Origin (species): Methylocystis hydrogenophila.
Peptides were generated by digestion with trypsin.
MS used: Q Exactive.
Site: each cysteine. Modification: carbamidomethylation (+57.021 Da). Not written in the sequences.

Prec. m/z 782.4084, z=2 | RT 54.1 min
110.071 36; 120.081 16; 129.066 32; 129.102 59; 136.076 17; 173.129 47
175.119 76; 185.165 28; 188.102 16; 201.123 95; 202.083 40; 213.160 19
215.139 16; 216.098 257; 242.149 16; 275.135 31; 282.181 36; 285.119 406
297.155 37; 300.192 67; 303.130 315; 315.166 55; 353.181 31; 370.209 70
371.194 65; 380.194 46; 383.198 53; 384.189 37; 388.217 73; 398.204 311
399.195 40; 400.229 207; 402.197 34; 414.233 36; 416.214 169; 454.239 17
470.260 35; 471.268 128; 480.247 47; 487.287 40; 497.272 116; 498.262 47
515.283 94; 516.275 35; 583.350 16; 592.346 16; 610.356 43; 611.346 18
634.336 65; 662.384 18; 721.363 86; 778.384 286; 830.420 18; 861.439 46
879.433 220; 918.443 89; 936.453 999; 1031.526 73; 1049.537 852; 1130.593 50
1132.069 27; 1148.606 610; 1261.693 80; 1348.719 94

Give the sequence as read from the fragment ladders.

Precursor neutral mass is 1562.802 Da (m/z 782.4084, charge state 2+).

y ladder, read from the C-terminal end, beginning with water plus a proton (19.018):
y1 175.119: +156.101 = R
y3 400.229: +225.110 = a mass that would fit P + Q
y4 471.268: +71.039 = A
y5 634.336: +163.068 = Y
y6 721.363: +87.027 = S
y7 778.384: +57.021 = G
y8 879.433: +101.049 = T
y9 936.453: +57.020 = G
y10 1049.537: +113.084 = L/I
y11 1148.606: +99.069 = V
y12 1261.693: +113.087 = L/I
y13 1348.719: +87.026 = S
Interval from the last y ion to the full peptide (MH+): 215.09 = a mass that would fit N + T, or Q + S

b series, reading in from the N-terminus, initial value a proton (1.007):
b2 216.098: +215.091 = a mass that would fit N + T, or Q + S
b3 303.130: +87.032 = S
b4 416.214: +113.084 = L/I
b5 515.283: +99.069 = V

Result: <gap 215.091>SLVLGTGSYA<gap 225.110>R, incomplete where a mass is shown. L stands for leucine or isoleucine, which have the same mass.

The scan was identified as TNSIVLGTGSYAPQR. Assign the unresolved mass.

- TN: calculated 215.091, observed 215.091
- PQ: calculated 225.111, observed 225.110
The whole peptide comes to 1562.805 Da, against 1562.802 measured.

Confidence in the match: very high
Explained peaks: 136.08 = immonium Y | 173.13 = internal SI-CO | 175.12 = y1 | 185.17 = internal IV-CO | 188.10 = a2 | 201.12 = internal SI | 202.08 = internal NS | 213.16 = internal IV | 216.10 = b2 | 275.14 = a3 | 282.18 = internal SIV-H2O | 285.12 = b3-H2O | 297.16 = internal APQ | 300.19 = internal SIV | 303.13 = b3 | 315.17 = internal NSI | 388.22 = a4 | 398.20 = b4-H2O | 400.23 = y3 | 414.23 = internal NSIV | 416.21 = b4 | 454.24 = y4-NH3 | 471.27 = y4 | 487.29 = a5 | 497.27 = b5-H2O | 515.28 = b5 | 610.36 = b6-H2O | 634.34 = y5 | 721.36 = y6 | 778.38 = y7 | 879.43 = y8 | 918.44 = y9-H2O | 936.45 = y9 | 1031.53 = y10-H2O | 1049.54 = y10 | 1130.59 = y11-H2O | 1148.61 = y11 | 1261.69 = y12 | 1348.72 = y13